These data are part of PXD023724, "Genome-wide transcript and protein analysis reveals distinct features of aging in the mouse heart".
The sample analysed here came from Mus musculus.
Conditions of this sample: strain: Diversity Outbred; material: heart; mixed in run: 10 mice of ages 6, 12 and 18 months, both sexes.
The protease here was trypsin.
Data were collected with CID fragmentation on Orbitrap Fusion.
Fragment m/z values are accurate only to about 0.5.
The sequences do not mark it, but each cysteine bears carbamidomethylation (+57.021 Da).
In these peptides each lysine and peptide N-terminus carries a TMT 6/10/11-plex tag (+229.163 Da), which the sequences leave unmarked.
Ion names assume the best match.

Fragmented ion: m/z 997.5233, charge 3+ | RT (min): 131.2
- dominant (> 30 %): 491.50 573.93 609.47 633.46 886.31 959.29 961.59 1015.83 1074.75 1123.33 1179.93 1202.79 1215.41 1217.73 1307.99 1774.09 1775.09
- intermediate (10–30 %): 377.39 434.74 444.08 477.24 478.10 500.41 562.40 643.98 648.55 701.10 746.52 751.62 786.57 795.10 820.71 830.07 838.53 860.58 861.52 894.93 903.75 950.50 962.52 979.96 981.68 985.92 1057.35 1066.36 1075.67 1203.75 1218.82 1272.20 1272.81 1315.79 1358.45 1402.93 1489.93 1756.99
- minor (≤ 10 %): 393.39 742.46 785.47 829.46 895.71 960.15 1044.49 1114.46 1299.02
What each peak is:
y5: 562.40
y6 +A: 633.46
y7 +I: 746.52
y8 +N: 860.58
y9 +T: 961.59
y10 +I: 1074.75
y11 +Q: 1202.79
y12 +L: 1315.79
y13 +S: 1402.93
y14 +S: 1489.93
y17 +S(-18.01)NT: 1774.09
b4: 648.55
b5 +H: 785.47
b5++: 393.39
b6++ +T: 444.08
b7++ +I: 500.41
b8++ +F: 573.93
b9 +A: 1217.73
b9++: 609.47
b10++ +S(-18.01): 643.98
b11++ +N: 701.10
b12++ +T: 751.62
b13++ +S: 795.10
b14++ +S: 838.53
b15++ +L: 894.93
b16++ +Q: 959.29
b17++ +I: 1015.83
b18++ +T: 1066.36
b19++ +N: 1123.33
b20++ +I: 1179.93
b21++ +A: 1215.41
b24++ +NAT: 1358.45
y17-NH3: 1756.99
b7-H2O: 981.68
b18-H2O++: 1057.35
a3: 491.50
b1 or y3: 377.39
y24++ or b22++: 1272.20
b23-H2O++ or y25-H2O++: 1299.02
y25++ or b23++: 1307.99
y8 M+1: 861.52
y9 M+1: 962.52
y10 M+1: 1075.67
y11 M+1: 1203.75
b9 M+1: 1218.82
y17 M+1: 1775.09
Top candidate: FAAEHTIFAS(-18.01)NTSSLQITNIANATTR
Reliability: 90%
Modifications: dehydration on S10
Chemical formula: C128[13C]4H209N36[15N]O42
Monoisotopic mass: 2989.5460 Da
Error: +0.7 ppm
Bond coverage: 19 of 25
Species: Mus musculus
Measured neutral mass: 2989.548 Da